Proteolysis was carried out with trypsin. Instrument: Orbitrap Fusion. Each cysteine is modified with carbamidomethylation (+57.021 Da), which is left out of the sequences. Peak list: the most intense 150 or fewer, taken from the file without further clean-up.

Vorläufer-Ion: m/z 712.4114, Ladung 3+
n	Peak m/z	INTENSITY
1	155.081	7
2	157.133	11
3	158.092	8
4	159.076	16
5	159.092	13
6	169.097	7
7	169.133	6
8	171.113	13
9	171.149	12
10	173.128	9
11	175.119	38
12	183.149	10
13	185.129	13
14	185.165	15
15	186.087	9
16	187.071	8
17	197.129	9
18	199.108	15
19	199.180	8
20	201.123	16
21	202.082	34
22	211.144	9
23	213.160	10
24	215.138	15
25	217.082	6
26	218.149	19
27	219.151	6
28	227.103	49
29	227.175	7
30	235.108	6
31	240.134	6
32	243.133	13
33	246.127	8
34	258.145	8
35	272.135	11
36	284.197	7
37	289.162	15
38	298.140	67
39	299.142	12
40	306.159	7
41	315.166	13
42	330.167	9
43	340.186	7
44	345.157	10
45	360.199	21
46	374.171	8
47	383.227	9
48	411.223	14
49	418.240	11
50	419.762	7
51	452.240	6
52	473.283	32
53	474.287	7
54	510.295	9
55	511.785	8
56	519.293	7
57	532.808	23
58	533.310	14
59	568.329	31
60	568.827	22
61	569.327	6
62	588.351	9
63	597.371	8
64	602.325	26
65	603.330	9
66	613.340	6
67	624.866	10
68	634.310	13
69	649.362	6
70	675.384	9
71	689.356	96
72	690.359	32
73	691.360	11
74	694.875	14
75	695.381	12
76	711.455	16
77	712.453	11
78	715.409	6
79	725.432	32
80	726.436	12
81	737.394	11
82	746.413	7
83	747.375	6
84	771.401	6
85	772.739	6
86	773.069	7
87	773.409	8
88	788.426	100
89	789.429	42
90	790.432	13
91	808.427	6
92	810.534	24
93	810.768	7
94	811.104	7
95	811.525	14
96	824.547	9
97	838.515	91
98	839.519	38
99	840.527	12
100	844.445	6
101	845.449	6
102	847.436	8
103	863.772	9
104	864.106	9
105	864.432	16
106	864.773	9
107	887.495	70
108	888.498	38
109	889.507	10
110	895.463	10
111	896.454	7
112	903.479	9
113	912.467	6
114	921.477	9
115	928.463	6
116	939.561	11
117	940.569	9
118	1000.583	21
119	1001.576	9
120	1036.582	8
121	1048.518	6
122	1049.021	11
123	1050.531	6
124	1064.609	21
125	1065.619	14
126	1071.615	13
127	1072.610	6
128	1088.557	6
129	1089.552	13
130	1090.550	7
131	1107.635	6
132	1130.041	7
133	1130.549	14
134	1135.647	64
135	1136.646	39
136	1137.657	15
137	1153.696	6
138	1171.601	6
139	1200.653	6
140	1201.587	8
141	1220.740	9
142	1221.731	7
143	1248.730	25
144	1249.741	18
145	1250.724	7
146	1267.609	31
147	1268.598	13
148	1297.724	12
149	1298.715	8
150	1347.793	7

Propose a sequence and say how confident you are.
VIREVQLPEAIVVSELANR
Est. probability: 99%

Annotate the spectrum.
788.426: y7, 689.356: y6, 838.515: b7, 887.495: y8, 298.140: int PEA, 1135.647: b10, 227.103: int PE, 789.429: y7+i, 1136.646: b10+i, 888.498: y8+i, 839.519: b7+i, 175.119: y1, 473.283: y4, 690.359: y6+i, 725.432: b6, 568.329: b10(2+), 602.325: y5, 1248.730: b11, 532.808: b9(2+), 568.827: b10(2+)+i, 1064.609: b9, 1000.583: y9, 360.199: y3, 1249.741: b11+i, 215.138: int EL-CO, 185.165: a2, 289.162: y2, 199.108: int PE-CO, 1137.657: b10+2i, 411.223: int LPEA, 1065.619: b9+i, 533.310: b9(2+)+i, 790.432: y7+2i, 1071.615: y10, 185.129: int AI, 243.133: int EL, 299.142: int PEA+i, 840.527: b7+2i, 726.436: b6+i, 691.360: y6+2i, 157.133: int AI-CO, 272.135: y2-NH3, 213.160: b2, 183.149: int LP-CO, 624.866: b11(2+), 889.507: y8+2i, 510.295: int PEAIV, 211.144: int LP, 1220.740: a11, 186.087: int AN, 603.330: y5+i, 330.167: int SEL, 158.092: y1-NH3, 597.371: b5, 474.287: y4+i, 1347.793: b12, 284.197: int AIV, 419.762: b7(2+), 340.186: int LPE, 771.401: y7-NH3, 569.327: b10(2+)+2i, 217.082: int SE, 649.362: y12(2+), 1072.610: y10+i, 1200.653: y11

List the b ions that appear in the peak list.
b2, b5, b6, b7, b9, b10, b11 and b12.